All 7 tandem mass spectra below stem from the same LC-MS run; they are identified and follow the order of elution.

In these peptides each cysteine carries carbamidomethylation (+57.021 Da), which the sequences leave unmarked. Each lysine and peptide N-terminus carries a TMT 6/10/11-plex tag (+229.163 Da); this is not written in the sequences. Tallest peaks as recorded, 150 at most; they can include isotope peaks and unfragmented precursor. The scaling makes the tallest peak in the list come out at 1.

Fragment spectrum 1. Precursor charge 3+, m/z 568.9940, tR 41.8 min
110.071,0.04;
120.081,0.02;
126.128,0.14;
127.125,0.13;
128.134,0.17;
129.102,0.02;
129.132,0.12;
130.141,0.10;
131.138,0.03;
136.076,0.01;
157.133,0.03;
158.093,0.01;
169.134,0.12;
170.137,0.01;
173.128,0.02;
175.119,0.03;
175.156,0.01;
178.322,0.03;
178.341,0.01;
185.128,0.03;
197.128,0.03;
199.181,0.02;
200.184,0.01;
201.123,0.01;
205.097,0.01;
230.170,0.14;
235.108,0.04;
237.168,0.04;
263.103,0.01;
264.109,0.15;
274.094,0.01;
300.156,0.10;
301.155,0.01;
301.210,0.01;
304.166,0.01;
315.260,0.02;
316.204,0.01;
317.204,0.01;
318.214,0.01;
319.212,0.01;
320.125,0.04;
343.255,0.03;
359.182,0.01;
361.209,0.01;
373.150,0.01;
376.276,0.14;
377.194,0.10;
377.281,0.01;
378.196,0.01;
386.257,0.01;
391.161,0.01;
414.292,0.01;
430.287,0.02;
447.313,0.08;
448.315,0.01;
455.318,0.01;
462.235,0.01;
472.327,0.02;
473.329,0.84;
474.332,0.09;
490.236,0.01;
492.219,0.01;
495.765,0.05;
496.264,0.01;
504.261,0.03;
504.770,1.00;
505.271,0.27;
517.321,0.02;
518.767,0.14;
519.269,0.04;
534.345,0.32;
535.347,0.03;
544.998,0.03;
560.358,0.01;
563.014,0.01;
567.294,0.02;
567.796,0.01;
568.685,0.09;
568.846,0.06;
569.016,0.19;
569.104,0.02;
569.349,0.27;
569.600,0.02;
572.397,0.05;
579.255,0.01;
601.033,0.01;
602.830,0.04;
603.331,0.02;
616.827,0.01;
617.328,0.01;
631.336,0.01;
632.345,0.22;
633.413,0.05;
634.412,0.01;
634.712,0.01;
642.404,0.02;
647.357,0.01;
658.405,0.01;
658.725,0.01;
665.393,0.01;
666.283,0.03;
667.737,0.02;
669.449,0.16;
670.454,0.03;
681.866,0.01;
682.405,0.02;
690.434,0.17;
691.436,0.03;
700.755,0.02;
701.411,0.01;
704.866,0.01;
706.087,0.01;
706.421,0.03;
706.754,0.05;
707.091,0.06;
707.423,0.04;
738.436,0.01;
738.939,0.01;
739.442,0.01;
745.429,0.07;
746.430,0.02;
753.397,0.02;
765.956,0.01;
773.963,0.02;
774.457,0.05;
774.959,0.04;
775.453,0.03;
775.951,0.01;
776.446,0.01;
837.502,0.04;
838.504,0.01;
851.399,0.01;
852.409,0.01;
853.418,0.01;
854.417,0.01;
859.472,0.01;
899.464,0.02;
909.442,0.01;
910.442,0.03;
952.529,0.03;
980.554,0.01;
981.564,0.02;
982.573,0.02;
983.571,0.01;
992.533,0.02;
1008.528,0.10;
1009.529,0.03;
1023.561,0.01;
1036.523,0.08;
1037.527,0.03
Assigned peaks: 376.28 = y1 +K; 473.33 = y2 +P; 237.17 = y2++; 572.40 = y3 +V; 669.45 = y4 +P; 681.87 = y11++; 343.26 = b1 +I; 430.29 = b2 +S; 517.32 = b3 +S; 632.35 = b4 +D; 745.43 = b5 +L; 899.46 = b7 +D(-h2o)G; 1036.52 = b8 +H; 518.77 = b8++; 567.29 = b9++ +P; 616.83 = b10++ +V; 455.32 = y2-H2O; 315.26 = a1; 1008.53 = a8; 110.07 = imm H; 230.17 = whole tag; 126.13 = reporter; 127.13 = reporter; 128.13 = reporter; 129.13 = reporter; 130.14 = reporter; 131.14 = reporter; 377.28 = y1 13C; 474.33 = y2 13C; 519.27 = b8++ 13C; 567.80 = b9++ 13C; 617.33 = b10++ 13C; 670.45 = y4 13C; 746.43 = b5 13C; 1009.53 = a8 13C; 1037.53 = b8 13C
Top hit: ISSDLD(-h2o)GHPVPK (0.85)
Chemical formula: C71[13C]8H127N17[15N]2O22 | Theoretical neutral mass: 1703.9612 Da | Error: -0.6 ppm

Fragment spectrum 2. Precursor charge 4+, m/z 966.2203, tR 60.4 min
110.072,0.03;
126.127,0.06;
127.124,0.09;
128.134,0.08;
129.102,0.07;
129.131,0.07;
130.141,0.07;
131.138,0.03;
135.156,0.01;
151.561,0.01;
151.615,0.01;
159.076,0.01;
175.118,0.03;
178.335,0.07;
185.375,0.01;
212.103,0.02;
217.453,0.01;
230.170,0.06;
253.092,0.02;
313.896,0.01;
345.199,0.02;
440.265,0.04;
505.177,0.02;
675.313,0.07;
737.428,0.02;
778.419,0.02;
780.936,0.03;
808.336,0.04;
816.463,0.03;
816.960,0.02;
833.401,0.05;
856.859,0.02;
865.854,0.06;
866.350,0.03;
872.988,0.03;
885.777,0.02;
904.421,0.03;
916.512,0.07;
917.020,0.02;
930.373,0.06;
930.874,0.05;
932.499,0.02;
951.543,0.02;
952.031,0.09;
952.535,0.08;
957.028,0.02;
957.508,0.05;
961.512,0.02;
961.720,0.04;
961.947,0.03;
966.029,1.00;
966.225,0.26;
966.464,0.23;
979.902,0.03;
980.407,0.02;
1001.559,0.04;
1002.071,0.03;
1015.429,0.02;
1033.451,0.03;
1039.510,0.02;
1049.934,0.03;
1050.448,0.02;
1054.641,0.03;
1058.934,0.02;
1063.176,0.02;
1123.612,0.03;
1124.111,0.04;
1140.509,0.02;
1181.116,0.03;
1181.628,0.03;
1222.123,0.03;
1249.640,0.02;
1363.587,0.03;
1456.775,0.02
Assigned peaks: 175.12 = y1 +R; 440.27 = y4 +PAP; 1054.64 = y8; 737.43 = y13++; 780.94 = y14++ +S; 816.46 = y15++ +A; 872.99 = y16++ +L; 916.51 = y17++ +S; 952.03 = y18++ +A; 1001.56 = y19++ +V; 1123.61 = y21++ +DE; 1181.12 = y22++ +D; 1249.64 = y23++ +H; 345.20 = b1 +D; 675.31 = b4 +SQD; 904.42 = b7 +ASA; 1033.45 = b8 +E; 1363.59 = b11 +QSD; 808.34 = b13++ +HD; 865.85 = b14++ +D; 930.37 = b15++ +E; 979.90 = b16++ +V; 1015.43 = b17++ +A; 1058.93 = b18++ +S; 856.86 = b14-H2O++; 1049.93 = b18-H2O++; 961.72 = prec-NH3++++; 159.08 = internal AS; 253.09 = internal DH; 110.07 = imm H; 230.17 = whole tag; 126.13 = reporter; 127.12 = reporter; 128.13 = reporter; 129.13 = reporter; 130.14 = reporter; 131.14 = reporter; 816.96 = y15++ 13C; 866.35 = b14++ 13C; 917.02 = y17++ 13C; 930.87 = b15++ 13C; 952.54 = y18++ 13C; 980.41 = b16++ 13C; 1124.11 = y21++ 13C; 1181.63 = y22++ 13C
Top hit: DSQDASAEQSDHDDEVASLASASGGFGTKVPAPR with an M+1 precursor (0.99)
Chemical formula: C155[13C]8H256N44[15N]2O62 | Theoretical neutral mass: 3859.8502 Da

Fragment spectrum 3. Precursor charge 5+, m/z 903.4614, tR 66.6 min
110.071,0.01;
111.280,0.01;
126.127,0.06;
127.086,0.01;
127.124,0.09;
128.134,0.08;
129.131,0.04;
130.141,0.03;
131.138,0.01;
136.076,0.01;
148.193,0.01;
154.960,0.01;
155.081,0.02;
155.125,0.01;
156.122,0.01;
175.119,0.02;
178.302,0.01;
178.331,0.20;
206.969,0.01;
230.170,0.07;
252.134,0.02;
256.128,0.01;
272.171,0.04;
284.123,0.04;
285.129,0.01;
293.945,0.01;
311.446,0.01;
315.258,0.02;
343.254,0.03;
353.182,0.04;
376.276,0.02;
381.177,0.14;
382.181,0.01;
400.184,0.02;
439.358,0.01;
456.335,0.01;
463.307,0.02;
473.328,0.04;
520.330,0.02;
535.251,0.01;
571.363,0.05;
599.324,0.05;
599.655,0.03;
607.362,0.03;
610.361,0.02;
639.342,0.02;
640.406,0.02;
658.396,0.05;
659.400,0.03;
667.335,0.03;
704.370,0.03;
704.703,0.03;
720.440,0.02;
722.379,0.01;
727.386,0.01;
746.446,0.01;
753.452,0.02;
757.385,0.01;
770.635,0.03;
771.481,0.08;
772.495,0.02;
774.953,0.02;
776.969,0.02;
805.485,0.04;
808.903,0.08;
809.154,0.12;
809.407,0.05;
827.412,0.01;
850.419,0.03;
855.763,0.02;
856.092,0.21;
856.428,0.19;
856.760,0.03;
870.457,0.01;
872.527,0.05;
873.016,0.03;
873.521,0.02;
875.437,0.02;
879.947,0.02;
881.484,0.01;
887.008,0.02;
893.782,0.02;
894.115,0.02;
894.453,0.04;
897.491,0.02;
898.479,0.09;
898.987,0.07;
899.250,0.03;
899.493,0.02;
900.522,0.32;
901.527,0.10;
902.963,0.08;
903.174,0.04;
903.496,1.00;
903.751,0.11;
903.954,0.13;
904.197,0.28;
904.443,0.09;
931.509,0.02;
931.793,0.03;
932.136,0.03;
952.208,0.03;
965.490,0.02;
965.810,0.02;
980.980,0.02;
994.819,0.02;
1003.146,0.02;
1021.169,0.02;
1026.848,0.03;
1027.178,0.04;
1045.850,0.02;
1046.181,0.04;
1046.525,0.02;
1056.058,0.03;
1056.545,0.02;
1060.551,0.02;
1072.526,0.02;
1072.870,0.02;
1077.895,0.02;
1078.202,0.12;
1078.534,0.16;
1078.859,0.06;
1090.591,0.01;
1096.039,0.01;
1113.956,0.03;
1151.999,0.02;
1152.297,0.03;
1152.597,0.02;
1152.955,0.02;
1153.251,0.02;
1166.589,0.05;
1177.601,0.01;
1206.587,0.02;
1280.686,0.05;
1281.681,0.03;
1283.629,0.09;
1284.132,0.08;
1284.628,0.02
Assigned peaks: 376.28 = y1 +K; 520.33 = y3 +SG; 607.36 = y4 +S; 722.38 = y5 +D; 727.39 = y10++; 898.48 = y13++ +GRE; 599.32 = y13+++; 1056.06 = y16++ +TVD; 704.37 = y16+++; 1283.63 = y20++; 856.09 = y20+++; 893.78 = y21+++ +I; 931.79 = y22+++ +N; 965.49 = y23+++ +T; 1026.85 = y25+++ +PS; 1045.85 = y26+++ +G; 1078.20 = y27+++ +P; 343.25 = b1 +L; 456.34 = b2 +L; 571.36 = b3 +D; 658.40 = b4 +S; 771.48 = b5 +L; 900.52 = b6 +E; 1280.69 = b10; 353.18 = y5-NH3++; 315.26 = a1; 872.53 = a6; 127.09 = internal PG-CO; 155.08 = internal PG; 252.13 = internal PPG; 284.12 = internal PGE; 381.18 = internal EPPG; 400.18 = internal PSTN; 535.25 = internal PPGEPG; 230.17 = whole tag; 126.13 = reporter; 127.12 = reporter; 128.13 = reporter; 129.13 = reporter; 130.14 = reporter; 131.14 = reporter; 285.13 = internal PGE 13C; 382.18 = internal EPPG 13C; 599.66 = y13+++ 13C; 659.40 = b4 13C; 704.70 = y16+++ 13C; 856.43 = y20+++ 13C; 856.76 = y20+++ 13C2; 894.12 = y21+++ 13C; 894.45 = y21+++ 13C2; 898.99 = y13++ 13C; 899.49 = y13++ 13C2; 901.53 = b6 13C; 1027.18 = y25+++ 13C; 1046.18 = y26+++ 13C; 1078.53 = y27+++ 13C; 1078.86 = y27+++ 13C2; 1281.68 = b10 13C; 1284.13 = y20++ 13C; 1284.63 = y20++ 13C2
Top hit: LLDSLEPPGEPGPSTNIPENDTVDGREEKSASDSSGK with an M+1 precursor (0.95)
Chemical formula: C182[13C]12H314N47[15N]3O72 | Theoretical neutral mass: 4511.2760 Da

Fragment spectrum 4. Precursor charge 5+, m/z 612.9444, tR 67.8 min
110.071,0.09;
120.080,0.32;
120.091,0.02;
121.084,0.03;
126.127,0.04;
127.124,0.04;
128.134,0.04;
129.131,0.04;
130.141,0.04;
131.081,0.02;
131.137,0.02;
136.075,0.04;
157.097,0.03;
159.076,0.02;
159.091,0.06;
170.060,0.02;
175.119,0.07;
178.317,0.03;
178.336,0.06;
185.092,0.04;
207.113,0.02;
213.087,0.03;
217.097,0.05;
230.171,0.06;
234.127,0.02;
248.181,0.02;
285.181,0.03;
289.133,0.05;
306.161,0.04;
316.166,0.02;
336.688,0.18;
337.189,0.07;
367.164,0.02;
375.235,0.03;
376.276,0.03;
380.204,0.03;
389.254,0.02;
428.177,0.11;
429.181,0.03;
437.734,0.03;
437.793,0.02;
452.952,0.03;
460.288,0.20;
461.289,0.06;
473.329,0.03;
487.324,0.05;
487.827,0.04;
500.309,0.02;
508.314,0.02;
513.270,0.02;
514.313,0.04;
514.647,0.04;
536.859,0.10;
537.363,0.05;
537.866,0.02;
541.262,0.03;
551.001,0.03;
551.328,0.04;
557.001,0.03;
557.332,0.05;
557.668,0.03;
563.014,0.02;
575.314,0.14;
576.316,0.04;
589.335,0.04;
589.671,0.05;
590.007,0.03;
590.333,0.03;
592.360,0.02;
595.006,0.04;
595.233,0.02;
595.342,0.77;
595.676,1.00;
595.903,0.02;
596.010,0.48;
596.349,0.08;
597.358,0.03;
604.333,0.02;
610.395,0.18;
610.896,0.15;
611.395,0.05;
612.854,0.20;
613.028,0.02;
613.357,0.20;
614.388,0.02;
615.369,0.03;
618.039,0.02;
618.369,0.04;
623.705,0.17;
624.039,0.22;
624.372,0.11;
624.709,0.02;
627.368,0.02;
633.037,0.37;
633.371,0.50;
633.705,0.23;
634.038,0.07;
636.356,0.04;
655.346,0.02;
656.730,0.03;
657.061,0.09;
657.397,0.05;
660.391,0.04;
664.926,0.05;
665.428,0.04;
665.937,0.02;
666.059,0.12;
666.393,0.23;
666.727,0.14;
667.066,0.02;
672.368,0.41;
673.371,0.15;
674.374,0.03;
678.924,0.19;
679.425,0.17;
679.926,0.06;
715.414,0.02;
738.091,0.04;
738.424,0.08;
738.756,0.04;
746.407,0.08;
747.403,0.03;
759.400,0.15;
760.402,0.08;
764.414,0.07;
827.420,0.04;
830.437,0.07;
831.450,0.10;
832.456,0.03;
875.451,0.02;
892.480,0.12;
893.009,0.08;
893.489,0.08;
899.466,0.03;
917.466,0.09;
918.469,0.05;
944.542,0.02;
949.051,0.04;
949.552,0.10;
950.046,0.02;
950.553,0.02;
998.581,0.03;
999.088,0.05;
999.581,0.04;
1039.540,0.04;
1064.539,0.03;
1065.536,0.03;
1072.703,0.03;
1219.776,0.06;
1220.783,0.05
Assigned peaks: 175.12 = y1 +R; 389.25 = y3 +TI; 460.29 = y4 +A; 575.31 = y5 +D; 672.37 = y6 +P; 336.69 = y6++; 759.40 = y7 +S; 380.20 = y7++; 830.44 = y8 +A; 917.47 = y9 +S; 1064.54 = y10 +F; 437.79 = b4++; 487.32 = b5++ +V; 1072.70 = b6 +V; 536.86 = b6++; 1219.78 = b7 +F; 610.40 = b7++; 678.92 = b8++ +H; 452.95 = b8+++; 514.31 = b10+++ +PS; 557.00 = b11+++ +Q; 595.34 = b12+++ +D; 949.05 = b13++ +L; 633.04 = b13+++; 998.58 = b14++ +V; 666.06 = b14+++; 655.35 = y6-NH3; 899.47 = y9-H2O; 131.08 = internal SA-CO; 157.10 = internal PS-CO; 159.08 = internal SA; 185.09 = internal PS; 213.09 = internal PD; 428.18 = internal PSQD; 541.26 = internal PSQDL; 110.07 = imm H; 120.08 = imm F; 230.17 = whole tag; 126.13 = reporter; 127.12 = reporter; 128.13 = reporter; 129.13 = reporter; 130.14 = reporter; 131.14 = reporter; 121.08 = imm F 13C; 337.19 = y6++ 13C; 429.18 = internal PSQD 13C; 461.29 = y4 13C; 487.83 = b5++ 13C; 514.65 = b10+++ 13C; 537.36 = b6++ 13C; 537.87 = b6++ 13C2; 557.33 = b11+++ 13C; 557.67 = b11+++ 13C2; 576.32 = y5 13C; 595.68 = b12+++ 13C; 596.01 = b12+++ 13C2; 596.35 = b12+++ 13C3; 610.90 = b7++ 13C; 611.40 = b7++ 13C2; 633.37 = b13+++ 13C; 633.71 = b13+++ 13C2; 634.04 = b13+++ 13C3; 666.39 = b14+++ 13C; 666.73 = b14+++ 13C2; 667.07 = b14+++ 13C3; 673.37 = y6 13C; 674.37 = y6 13C2; 679.43 = b8++ 13C; 679.93 = b8++ 13C2; 760.40 = y7 13C; 918.47 = y9 13C; 949.55 = b13++ 13C; 950.05 = b13++ 13C2; 950.55 = b13++ 13C3; 999.09 = b14++ 13C; 1065.54 = y10 13C; 1220.78 = b7 13C
Top hit: KVTSVVFHPSQDLVFSASPDATIR with an M+1 precursor (0.98)
Chemical formula: C133[13C]8H225N33[15N]2O40 | Theoretical neutral mass: 3058.6857 Da

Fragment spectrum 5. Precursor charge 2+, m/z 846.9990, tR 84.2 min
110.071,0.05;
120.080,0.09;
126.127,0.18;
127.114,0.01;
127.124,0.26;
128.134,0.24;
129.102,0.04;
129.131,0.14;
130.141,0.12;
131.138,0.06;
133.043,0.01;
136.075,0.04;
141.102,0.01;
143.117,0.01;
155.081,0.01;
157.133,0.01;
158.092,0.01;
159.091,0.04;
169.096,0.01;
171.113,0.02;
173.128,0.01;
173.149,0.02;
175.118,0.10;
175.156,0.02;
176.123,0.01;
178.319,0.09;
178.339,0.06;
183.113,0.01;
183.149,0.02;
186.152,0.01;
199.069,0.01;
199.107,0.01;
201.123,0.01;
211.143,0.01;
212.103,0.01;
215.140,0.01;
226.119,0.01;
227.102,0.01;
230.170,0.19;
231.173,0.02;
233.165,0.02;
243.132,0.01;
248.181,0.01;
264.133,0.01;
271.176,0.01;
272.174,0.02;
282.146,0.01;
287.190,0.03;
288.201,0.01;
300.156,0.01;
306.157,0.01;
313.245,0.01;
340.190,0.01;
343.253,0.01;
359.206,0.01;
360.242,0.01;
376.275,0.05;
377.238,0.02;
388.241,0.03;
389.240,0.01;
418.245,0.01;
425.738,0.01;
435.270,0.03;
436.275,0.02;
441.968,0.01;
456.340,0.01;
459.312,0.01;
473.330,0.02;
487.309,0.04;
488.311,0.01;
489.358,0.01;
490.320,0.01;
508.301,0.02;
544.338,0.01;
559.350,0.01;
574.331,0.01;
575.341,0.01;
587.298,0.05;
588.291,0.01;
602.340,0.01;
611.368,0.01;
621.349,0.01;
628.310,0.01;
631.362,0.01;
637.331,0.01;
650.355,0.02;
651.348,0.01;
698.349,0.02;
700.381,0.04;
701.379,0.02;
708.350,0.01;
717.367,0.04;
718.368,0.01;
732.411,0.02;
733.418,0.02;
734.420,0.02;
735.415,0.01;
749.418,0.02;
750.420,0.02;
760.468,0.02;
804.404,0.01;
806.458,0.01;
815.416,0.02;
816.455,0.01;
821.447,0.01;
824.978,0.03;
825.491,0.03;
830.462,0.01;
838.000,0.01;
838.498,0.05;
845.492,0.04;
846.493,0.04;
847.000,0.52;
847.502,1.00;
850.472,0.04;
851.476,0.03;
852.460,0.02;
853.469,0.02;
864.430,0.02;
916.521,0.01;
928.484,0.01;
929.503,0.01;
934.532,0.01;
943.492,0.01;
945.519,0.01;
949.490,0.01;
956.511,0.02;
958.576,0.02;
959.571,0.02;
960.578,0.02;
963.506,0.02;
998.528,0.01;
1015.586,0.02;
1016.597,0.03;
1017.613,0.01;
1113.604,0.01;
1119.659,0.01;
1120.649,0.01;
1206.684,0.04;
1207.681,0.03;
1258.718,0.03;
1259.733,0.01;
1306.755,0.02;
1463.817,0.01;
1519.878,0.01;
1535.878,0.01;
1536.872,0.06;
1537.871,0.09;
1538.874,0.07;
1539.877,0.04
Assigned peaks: 175.12 = y1 +R; 288.20 = y2 +I; 435.27 = y3 +F; 734.42 = y6 +GLE; 287.19 = b1 +G; 388.24 = b2 +T; 487.31 = b3 +V; 574.33 = b4 +S; 631.36 = b5 +G; 732.41 = b6 +T; 958.58 = b8 +LI; 1015.59 = b9 +G; 158.09 = y1-NH3; 271.18 = y2-NH3; 418.25 = y3-NH3; 830.46 = y7-NH3; 360.24 = a2; 459.31 = a3; 838.00 = prec-NH3++; 846.49 = prec++; 282.15 = internal GLE-H2O; 300.16 = internal GLE; 120.08 = imm F; 230.17 = whole tag; 126.13 = reporter; 127.12 = reporter; 128.13 = reporter; 129.13 = reporter; 130.14 = reporter; 131.14 = reporter; 176.12 = y1 13C; 231.17 = whole tag 13C; 389.24 = b2 13C; 436.28 = y3 13C; 488.31 = b3 13C; 733.42 = b6 13C; 838.50 = prec-NH3++ 13C; 847.00 = prec++ 13C; 847.50 = prec++ 13C2; 959.57 = b8 13C; 960.58 = b8 13C2; 1016.60 = b9 13C
Top hit: GTVSGTLIGLEFIR with an M+1 precursor (0.99)
Chemical formula: C74[13C]4H131N18[15N]O22 | Theoretical neutral mass: 1690.9821 Da

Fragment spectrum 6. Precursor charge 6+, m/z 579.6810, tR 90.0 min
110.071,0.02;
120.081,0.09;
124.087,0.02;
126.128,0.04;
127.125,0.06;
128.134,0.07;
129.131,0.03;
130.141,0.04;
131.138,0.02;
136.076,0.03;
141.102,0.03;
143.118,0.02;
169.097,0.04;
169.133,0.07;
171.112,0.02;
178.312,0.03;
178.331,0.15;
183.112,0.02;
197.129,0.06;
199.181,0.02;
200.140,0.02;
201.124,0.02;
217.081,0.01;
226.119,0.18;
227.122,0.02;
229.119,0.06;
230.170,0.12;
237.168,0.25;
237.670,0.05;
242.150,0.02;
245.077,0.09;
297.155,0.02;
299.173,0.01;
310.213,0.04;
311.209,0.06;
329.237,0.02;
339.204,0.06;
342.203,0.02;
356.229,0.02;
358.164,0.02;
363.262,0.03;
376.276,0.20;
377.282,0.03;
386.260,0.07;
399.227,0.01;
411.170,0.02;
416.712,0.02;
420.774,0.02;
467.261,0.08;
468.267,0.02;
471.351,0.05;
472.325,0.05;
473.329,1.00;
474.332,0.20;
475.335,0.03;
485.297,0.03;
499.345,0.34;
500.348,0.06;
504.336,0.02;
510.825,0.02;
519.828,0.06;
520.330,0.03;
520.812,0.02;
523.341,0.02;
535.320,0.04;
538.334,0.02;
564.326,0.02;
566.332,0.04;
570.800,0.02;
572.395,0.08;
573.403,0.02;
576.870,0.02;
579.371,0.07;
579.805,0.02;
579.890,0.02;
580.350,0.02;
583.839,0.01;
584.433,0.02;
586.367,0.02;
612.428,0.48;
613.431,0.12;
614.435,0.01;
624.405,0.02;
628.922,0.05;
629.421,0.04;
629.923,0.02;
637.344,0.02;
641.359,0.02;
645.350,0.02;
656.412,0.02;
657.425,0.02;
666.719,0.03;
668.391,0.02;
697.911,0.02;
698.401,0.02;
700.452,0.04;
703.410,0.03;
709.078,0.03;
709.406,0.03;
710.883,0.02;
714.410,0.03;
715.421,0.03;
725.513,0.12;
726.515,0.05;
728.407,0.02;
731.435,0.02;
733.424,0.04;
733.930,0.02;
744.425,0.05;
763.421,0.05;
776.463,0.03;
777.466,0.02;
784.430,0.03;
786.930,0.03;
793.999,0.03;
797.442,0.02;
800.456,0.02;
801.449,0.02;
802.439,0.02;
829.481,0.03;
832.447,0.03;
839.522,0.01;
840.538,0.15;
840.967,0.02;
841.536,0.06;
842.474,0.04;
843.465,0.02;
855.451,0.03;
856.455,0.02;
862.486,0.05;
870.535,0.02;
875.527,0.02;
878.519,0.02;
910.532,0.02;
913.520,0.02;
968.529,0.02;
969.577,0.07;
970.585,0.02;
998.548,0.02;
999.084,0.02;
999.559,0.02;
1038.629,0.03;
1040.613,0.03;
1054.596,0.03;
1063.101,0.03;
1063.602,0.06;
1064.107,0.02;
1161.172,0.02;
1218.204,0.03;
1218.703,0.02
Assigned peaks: 376.28 = y1 +K; 473.33 = y2 +P; 237.17 = y2++; 572.40 = y3 +V; 700.45 = y4 +Q; 519.83 = y8++; 329.24 = b1 +V; 386.26 = b2 +G; 499.35 = b3 +I; 612.43 = b4 +L; 725.51 = b5 +L; 840.54 = b6 +D; 969.58 = b7 +E; 1040.61 = b8 +A; 999.08 = b15++; 1063.10 = b16++ +Q; 1161.17 = b18++ +PV; 1054.60 = b16-NH3++; 471.35 = a3; 584.43 = a4; 141.10 = internal PA-CO; 143.12 = internal GI-CO; 169.10 = internal PA; 169.13 = internal PV-CO; 171.11 = internal GI; 197.13 = internal PV; 201.12 = internal LD-CO; 217.08 = internal DE-CO; 226.12 = internal QP; 229.12 = internal LD; 242.15 = internal LQ; 245.08 = internal DE; 299.17 = internal GLQ; 310.21 = internal PVL; 339.20 = internal LPAG; 342.20 = internal LLD; 467.26 = internal PAGLQ; 535.32 = internal PVLPAG; 566.33 = internal PAGLQV; 714.41 = internal NKNQ; 230.17 = whole tag; 126.13 = reporter; 127.13 = reporter; 128.13 = reporter; 129.13 = reporter; 130.14 = reporter; 131.14 = reporter; 227.12 = internal QP 13C; 237.67 = y2++ 13C; 377.28 = y1 13C; 468.27 = internal PAGLQ 13C; 474.33 = y2 13C; 475.34 = y2 13C2; 500.35 = b3 13C; 520.33 = y8++ 13C; 573.40 = y3 13C; 613.43 = b4 13C; 614.44 = b4 13C2; 726.52 = b5 13C; 841.54 = b6 13C; 970.59 = b7 13C; 1063.60 = b16++ 13C; 1064.11 = b16++ 13C2
Top hit: VGILLDEASGVNKNQQPVLPAGLQVPK with an M+1 precursor (0.95)
Chemical formula: C148[13C]12H270N37[15N]3O44 | Theoretical neutral mass: 3471.0433 Da

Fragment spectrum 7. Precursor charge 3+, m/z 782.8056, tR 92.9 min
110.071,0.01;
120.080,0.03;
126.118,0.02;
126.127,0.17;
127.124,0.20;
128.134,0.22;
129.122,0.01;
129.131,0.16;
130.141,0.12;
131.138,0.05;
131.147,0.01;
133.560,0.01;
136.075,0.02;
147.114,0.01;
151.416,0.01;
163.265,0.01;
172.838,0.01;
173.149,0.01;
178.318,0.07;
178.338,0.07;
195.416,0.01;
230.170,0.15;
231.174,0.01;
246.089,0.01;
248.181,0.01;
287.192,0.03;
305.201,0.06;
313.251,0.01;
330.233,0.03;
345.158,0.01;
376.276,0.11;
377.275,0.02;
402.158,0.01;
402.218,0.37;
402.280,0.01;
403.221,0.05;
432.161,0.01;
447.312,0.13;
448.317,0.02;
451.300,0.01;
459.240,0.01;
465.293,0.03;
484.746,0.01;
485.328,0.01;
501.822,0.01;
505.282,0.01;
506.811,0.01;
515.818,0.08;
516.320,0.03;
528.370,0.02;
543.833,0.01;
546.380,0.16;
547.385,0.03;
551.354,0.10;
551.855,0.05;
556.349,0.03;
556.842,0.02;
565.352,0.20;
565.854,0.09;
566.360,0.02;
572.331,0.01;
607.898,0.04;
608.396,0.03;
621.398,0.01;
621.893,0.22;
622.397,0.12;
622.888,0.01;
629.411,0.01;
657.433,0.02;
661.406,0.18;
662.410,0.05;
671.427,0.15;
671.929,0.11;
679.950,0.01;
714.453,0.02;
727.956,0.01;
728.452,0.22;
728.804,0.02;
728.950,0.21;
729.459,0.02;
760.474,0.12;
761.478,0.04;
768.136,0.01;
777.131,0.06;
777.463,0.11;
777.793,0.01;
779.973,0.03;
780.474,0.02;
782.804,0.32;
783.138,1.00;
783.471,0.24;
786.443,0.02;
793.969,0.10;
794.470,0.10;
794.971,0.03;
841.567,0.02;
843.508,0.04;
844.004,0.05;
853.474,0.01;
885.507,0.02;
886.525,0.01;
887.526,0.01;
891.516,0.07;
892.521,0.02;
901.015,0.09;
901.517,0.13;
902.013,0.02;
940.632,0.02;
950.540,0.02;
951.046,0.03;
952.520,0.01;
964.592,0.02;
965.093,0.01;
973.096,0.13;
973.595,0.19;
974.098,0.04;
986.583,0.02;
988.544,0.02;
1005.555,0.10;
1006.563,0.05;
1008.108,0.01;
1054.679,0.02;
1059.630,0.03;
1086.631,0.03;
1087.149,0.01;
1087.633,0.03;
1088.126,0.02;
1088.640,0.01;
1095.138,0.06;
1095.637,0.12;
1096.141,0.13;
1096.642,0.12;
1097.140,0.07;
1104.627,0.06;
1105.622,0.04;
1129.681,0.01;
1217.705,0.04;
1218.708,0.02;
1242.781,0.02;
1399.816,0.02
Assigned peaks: 376.28 = y1 +K; 447.31 = y2 +A; 546.38 = y3 +V; 661.41 = y4 +D; 760.47 = y5 +V; 891.52 = y6 +M; 1005.56 = y7 +N; 1104.63 = y8 +V; 1217.71 = y9 +I; 973.10 = y14++; 287.19 = b1 +G; 402.22 = b2 +N(deam); 459.24 = b3 +G; 465.29 = b5++ +IK; 515.82 = b6++ +T; 565.35 = b7++ +V; 1242.78 = b8 +I; 621.89 = b8++; 671.43 = b9++ +V; 728.45 = b10++ +N; 793.97 = b11++ +M; 843.51 = b12++ +V; 901.02 = b13++ +D; 528.37 = y3-H2O; 1399.82 = y11-H2O; 964.59 = y14-NH3++; 506.81 = b6-H2O++; 556.35 = b7-H2O++; 556.84 = b7-NH3++; 777.13 = prec-NH3+++; 782.80 = prec+++; 246.09 = internal NM; 345.16 = internal VNM; 230.17 = whole tag; 126.12 = reporter; 126.13 = reporter; 127.12 = reporter; 128.13 = reporter; 129.13 = reporter; 130.14 = reporter; 131.14 = reporter; 131.15 = reporter; 231.17 = whole tag 13C; 377.28 = y1 13C; 403.22 = b2 13C; 448.32 = y2 13C; 516.32 = b6++ 13C; 547.39 = y3 13C; 565.85 = b7++ 13C; 566.36 = b7++ 13C2; 622.40 = b8++ 13C; 662.41 = y4 13C; 671.93 = b9++ 13C; 728.95 = b10++ 13C; 761.48 = y5 13C; 777.46 = prec-NH3+++ 13C; 777.79 = prec-NH3+++ 13C2; 794.47 = b11++ 13C; 794.97 = b11++ 13C2; 844.00 = b12++ 13C; 892.52 = y6 13C; 901.52 = b13++ 13C; 902.01 = b13++ 13C2; 965.09 = y14-NH3++ 13C; 973.60 = y14++ 13C; 974.10 = y14++ 13C2; 1006.56 = y7 13C; 1105.62 = y8 13C; 1218.71 = y9 13C
Top hit: GN(deam)GIKTVIVNMVDVAK (0.99)
Chemical formula: C96[13C]12H187N22[15N]3O29S | Theoretical neutral mass: 2345.3961 Da | Error: -0.5 ppm

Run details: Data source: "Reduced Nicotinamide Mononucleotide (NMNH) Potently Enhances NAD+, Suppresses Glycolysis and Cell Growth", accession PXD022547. The sample under study is from Homo sapiens. Sample conditions: material: cultured cells. Protease used: trypsin. Instrument and fragmentation method: Orbitrap Fusion Lumos, HCD.